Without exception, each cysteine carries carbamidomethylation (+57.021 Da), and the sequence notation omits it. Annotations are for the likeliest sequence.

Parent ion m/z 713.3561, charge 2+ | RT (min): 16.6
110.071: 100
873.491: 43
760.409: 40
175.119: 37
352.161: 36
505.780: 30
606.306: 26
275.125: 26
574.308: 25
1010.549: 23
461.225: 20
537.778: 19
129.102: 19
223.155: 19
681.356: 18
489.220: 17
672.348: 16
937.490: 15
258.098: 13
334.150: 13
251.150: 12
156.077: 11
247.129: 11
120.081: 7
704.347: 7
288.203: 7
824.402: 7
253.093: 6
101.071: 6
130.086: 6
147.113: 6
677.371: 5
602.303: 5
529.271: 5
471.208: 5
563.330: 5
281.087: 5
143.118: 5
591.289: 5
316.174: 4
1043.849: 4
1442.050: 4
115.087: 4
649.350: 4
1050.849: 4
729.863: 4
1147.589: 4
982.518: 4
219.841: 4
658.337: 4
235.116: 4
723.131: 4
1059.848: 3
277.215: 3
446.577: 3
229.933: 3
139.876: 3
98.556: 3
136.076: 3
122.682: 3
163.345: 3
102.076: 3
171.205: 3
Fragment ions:
- Imm-Q, 101.071
- Imm-H, 110.071
- Imm-F, 120.081
- y1, 175.119
- int. HI-CO, 223.155
- int. HH-CO, 247.129
- int. HI, 251.150
- int. DH, 253.093
- int. HH, 275.125
- y2, 288.203
- b3-H2O, 334.150
- b3, 352.161
- a4, 461.225
- b4-H2O, 471.208
- b4, 489.220
- y8-CH4SO^2, 505.780
- y8^2, 537.778
- y4, 563.330
- a5, 574.308
- b5, 602.303
- y9^2, 606.306
- y5, 677.371
- prec-CH4SO^2, 681.356
- prec-H2O^2, 704.347
- y6-CH4SO, 760.409
- y6, 824.402
- y7-CH4SO, 873.491
- y7, 937.490
- y8-CH4SO, 1010.549
Best candidate: VDHHIM[Oxidation]NQFLR (prob. 99%)
Modified residues: oxidation on M6 | Calculated mass: 1424.6983 Da | Precursor error: -0.5 ppm | Bond coverage: 8 of 10 | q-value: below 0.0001 | Protein: Exported protein (VSAL_I0881, B6EHY7) | Precursor neutral mass: 1424.698 Da | Order not fixed by the main ion series: V1-D2, Q8-F9

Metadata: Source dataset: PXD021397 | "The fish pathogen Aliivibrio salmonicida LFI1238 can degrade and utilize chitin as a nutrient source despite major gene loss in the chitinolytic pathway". The sample was taken from Aliivibrio salmonicida LFI1238. The enzyme used for digestion was trypsin. The mass spectrometer used was Q Exactive, with HCD as the fragmentation method.